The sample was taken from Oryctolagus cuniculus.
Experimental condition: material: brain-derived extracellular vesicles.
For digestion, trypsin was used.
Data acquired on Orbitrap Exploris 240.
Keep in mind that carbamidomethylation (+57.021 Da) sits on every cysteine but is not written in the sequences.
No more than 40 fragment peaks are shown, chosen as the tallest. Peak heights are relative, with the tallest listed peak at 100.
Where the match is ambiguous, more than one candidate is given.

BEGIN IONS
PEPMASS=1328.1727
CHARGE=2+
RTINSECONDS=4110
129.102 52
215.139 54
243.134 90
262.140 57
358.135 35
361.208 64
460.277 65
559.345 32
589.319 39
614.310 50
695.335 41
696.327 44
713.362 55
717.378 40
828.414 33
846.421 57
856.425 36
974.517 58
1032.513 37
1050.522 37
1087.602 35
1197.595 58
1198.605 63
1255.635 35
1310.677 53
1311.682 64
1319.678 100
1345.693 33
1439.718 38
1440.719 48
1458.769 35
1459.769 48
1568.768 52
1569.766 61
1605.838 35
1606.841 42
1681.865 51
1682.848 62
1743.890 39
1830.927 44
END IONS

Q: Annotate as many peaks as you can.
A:
- 129.102: y1-18
- 215.139: a2
- 243.134: b2
- 262.140: y2
- 358.135: int NNE
- 361.208: y3
- 460.277: y4
- 589.319: y5
- 695.335: b6-18
- 696.327: b6-17
- 717.378: y6
- 828.414: y7-18
- 846.421: y7
- 974.517: y8
- 1032.513: b9-18
- 1050.522: b9
- 1087.602: y9
- 1197.595: b10
- 1198.605: y20-17^2
- 1310.677: b11
- 1311.682: b11 13C
- 1319.678: parent-17^2
- 1345.693: y11
- 1439.718: b12
- 1440.719: b12 13C
- 1458.769: y12
- 1459.769: y12 13C
- 1568.768: b13
- 1569.766: b13 13C
- 1605.838: y13
- 1606.841: y13 13C

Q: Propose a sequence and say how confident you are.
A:
  ELINNELSHFLEEIKEQEVVDK: 99%